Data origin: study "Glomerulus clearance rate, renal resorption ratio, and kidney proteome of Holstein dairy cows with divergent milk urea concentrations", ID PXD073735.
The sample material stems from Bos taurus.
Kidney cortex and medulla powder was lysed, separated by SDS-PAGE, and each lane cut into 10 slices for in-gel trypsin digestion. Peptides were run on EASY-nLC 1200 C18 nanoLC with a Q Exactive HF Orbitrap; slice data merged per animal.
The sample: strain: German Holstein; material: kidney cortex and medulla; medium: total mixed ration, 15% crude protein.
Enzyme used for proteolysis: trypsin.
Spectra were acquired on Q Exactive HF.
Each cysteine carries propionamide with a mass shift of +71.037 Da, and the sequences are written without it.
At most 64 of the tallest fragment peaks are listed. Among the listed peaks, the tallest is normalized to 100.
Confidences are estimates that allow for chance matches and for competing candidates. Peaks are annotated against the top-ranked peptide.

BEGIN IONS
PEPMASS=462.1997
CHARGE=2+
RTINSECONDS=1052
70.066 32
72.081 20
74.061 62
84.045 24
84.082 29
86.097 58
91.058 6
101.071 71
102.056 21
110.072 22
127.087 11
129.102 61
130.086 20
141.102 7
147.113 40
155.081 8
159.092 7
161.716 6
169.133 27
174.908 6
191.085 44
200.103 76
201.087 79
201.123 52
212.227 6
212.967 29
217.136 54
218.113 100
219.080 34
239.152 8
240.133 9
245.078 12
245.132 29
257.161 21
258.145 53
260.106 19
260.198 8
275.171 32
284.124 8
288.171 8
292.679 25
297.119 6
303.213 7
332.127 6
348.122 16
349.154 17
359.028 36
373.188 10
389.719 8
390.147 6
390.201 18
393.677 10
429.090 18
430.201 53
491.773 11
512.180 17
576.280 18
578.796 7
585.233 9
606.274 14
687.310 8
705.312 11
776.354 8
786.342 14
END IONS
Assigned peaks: y1 (147.113); y2 (275.171); y3 (390.201); y4 (576.280); y5 (705.312); y6 (776.354); b2 (219.080); b3 (348.122); y1-H2O (129.102); y1-NH3 (130.086); y2-H2O (257.161); y2-NH3 (258.145); y5-H2O (687.310); b2-CH4SO (155.081); b3-CH4SO (284.124); b5-CH4SO (585.233); a2 (191.085); p-CH4SO 2+ (430.201); imm. E-H2O (84.045); imm. K-NH3 (84.082); imm. Q (101.071); imm. E (102.056); imm. W (159.092)
Ranked matches:
#1 M[Oxidation]AEWDQK 0.99
Modifications: oxidation on M1
Elemental formula: C39H58N10O14S
Precursor error: -0.7 ppm
Matched intensity: 39%
Protein match: Isobutyryl-CoA dehydrogenase, mitochondrial (ACAD8, Q0NXR6)
Residues: 65-71
Termini: one end was not made by the enzyme